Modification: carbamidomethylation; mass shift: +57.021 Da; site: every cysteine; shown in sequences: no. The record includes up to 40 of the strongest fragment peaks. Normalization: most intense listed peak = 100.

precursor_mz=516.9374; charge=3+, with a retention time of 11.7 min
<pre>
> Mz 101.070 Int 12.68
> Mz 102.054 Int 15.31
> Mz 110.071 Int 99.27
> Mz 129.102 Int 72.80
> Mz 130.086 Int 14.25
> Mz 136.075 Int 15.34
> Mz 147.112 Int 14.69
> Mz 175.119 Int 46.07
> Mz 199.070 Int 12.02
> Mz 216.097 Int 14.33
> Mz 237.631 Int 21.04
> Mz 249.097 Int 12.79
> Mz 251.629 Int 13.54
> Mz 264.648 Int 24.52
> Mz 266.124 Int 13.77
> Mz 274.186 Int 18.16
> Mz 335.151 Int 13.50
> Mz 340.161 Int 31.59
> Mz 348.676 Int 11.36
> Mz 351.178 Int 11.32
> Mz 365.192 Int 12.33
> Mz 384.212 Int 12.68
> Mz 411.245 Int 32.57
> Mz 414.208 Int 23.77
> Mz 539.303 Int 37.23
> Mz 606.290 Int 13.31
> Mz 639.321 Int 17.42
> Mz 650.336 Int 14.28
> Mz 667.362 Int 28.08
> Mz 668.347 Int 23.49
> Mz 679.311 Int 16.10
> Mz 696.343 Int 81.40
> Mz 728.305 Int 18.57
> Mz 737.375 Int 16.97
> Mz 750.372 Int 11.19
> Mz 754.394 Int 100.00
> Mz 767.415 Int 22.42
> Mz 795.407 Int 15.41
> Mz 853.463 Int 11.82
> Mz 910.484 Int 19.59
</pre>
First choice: AGREPQGVSQQHVR
How sure: 0.99
Modifications: none
Precursor error: -0.8 ppm
Share of listed intensity explained: 72%
Cleavages seen: 9 of 13
Order not fixed by the main ion series: A1-E4, P5-Q6
Ion assignments:
175.119,y1
274.186,y2
411.245,y3
539.303,y4
667.362,y5
754.394,y6
853.463,y7
910.484,y8
414.208,b4
639.321,b6
696.343,b7
348.676,b7²⁺
795.407,b8
650.336,y5-NH3
737.375,y6-NH3
679.311,b7-NH3
340.161,b7-NH3²⁺
101.070,a2
668.347,a7
767.415,a8
216.097,internal SQ
266.124,internal QH
365.192,internal QHV
102.054,imm(E)
110.071,imm(H)

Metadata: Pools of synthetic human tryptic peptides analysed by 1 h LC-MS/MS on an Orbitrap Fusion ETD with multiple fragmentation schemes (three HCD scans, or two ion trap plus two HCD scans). Conditions of this sample: run type: standard. The spectra were recorded with HCD fragmentation. Sample: chemically synthesised peptides.